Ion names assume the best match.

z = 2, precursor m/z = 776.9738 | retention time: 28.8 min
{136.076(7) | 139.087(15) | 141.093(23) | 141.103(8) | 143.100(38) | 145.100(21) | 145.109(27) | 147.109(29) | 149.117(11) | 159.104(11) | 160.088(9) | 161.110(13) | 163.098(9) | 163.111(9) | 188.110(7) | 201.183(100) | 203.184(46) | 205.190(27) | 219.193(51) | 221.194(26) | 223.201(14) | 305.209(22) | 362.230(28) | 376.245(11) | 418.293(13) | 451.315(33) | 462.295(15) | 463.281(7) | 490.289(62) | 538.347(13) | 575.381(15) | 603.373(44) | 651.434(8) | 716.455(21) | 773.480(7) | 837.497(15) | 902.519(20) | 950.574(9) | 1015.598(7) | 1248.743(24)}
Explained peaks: 451.315 is y_1, 538.347 is y_2, 651.434 is y_3, 837.497 is y_5, 950.574 is y_6, 362.230 is b_1, 490.289 is b_2, 603.373 is b_3, 716.455 is b_4, 773.480 is b_5, 902.519 is b_6, 1015.598 is b_7, 462.295 is a_2, 575.381 is a_3, 305.209 is tag ion
Plausible peptides:
1. (itraq8)-GQIIGELSK(itraq8) (firm, 99%)
Modifications: an iTRAQ 8-plex tag on the N-terminus and an iTRAQ 8-plex tag on K9
Molecular formula: C55[13C]14H121N17[15N]2O20
Theoretical neutral mass: 1551.9446 Da
Precursor mass error: -7.4 ppm
Explained intensity: 36%
Bonds covered: 8 of 8
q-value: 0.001
Protein: Haloacid dehalogenase-like hydrolase (MAE_63120, B0JLD5)
Observed mass: 1551.933 Da

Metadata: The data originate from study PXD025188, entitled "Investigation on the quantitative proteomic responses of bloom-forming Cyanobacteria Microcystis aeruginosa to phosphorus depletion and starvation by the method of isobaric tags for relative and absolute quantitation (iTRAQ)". The sample was prepared from Microcystis aeruginosa. Sample conditions: strain: FACHB-905; material: cells; medium: BG-11 with varied phosphorus; time: 7 days; mixed conditions: phosphorus 5.4 mg/L (2 replicates), 0.054 mg/L (3 replicates), 0 mg/L (3 replicates); fraction: SCX fraction 7. Digestion of the proteins employed trypsin. Precursors were fragmented using HCD; instrument: Q Exactive HF.